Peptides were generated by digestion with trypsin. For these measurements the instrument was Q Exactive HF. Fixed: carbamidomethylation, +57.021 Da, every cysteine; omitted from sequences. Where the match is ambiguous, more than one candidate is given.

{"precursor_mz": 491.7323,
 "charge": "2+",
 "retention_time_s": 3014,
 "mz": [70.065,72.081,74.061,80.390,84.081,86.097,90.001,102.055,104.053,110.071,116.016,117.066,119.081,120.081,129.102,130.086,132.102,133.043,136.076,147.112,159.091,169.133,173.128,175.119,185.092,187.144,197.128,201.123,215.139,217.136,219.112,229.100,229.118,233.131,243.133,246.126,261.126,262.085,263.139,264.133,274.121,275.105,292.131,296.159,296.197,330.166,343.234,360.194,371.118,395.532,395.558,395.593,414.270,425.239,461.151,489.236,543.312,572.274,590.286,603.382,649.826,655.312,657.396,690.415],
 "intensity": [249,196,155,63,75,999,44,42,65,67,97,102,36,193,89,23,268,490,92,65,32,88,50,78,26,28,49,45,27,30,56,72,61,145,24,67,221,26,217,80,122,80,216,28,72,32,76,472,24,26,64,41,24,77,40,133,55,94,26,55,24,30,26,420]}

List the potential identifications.
1. M[+15.9949]LVETTCL (99%)

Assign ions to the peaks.
72.081: imm(V)
74.061: imm(T)
86.097: imm(L/I)
102.055: imm(E)
104.053: imm(M)
132.102: y1
133.043: imm(C(cam))
197.128: b2-64
233.131: a2
261.126: b2
274.121: y2-18
292.131: y2
296.197: b3-64
330.166: internal VET
360.194: b3
425.239: b4-64
489.236: b4
572.274: b5-18
590.286: b5

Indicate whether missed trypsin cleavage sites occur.
No site was missed.

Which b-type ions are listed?
b2, b3, b4 and b5.

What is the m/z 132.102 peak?
m/z 132.102 is assigned as y1, that is, the last residue (L), charge 1+.